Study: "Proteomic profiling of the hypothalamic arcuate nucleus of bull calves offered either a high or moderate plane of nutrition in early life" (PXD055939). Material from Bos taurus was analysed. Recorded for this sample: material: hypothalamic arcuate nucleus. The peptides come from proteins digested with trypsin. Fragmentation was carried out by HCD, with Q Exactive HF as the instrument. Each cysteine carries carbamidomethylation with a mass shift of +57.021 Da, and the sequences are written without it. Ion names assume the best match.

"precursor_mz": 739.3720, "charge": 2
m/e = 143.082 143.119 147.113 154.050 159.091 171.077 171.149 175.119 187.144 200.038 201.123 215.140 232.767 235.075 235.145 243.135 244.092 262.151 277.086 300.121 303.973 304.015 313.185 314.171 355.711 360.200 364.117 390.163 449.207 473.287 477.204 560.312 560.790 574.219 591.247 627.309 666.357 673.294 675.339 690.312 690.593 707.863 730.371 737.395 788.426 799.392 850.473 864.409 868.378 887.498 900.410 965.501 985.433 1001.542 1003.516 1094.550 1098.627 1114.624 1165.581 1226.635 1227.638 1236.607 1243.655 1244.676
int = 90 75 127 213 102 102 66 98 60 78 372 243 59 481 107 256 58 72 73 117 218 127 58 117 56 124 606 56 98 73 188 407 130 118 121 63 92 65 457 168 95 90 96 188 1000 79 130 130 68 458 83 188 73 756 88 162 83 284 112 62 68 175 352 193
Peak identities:
* 175.119 = y(1) +R
* 360.200 = y(3) +NA
* 473.287 = y(4) +L
* 560.312 = y(5) +S
* 675.339 = y(6) +D
* 788.426 = y(7) +L
* 887.498 = y(8) +V
* 1001.542 = y(9) +N
* 1114.624 = y(10) +L
* 1243.655 = y(11) +E
* 235.075 = b(2) +SM[Oxidation]
* 364.117 = b(3) +E
* 477.204 = b(4) +L
* 591.247 = b(5) +N
* 690.312 = b(6) +V
* 1226.635 = y(11)-NH3
* 171.077 = b(2)-CH4SO
* 300.121 = b(3)-CH4SO
* 574.219 = b(5)-NH3
* 673.294 = b(6)-NH3
* 900.410 = b(8)-H2O
* 449.207 = a(4)
* 730.371 = precursor-H2O²⁺
* 201.123 = SL internal
* 277.086 = M[Oxidation]E internal
* 1227.638 = y(11)-NH3+i
Matches:
#1 SM[Oxidation]ELNVLDSLNAR 99%
Modifications: oxidation on M2; Formula: C60H104N18O23S; Monoisotopic mass: 1476.7242 Da; Intensity explained: 61%; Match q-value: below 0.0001; Precursor neutral mass: 1476.729 Da; Order not fixed by the main ion series: S1-M2, N11-A12
Looks chimeric with: LEAAEDIAYQLSR [z=2] - b(2) 243.135, y(2) 262.151, b(3) 314.171, y(5) 666.357, y(6) 737.395, y(7) 850.473, y(8) 965.501, y(9) 1094.550, y(10) 1165.581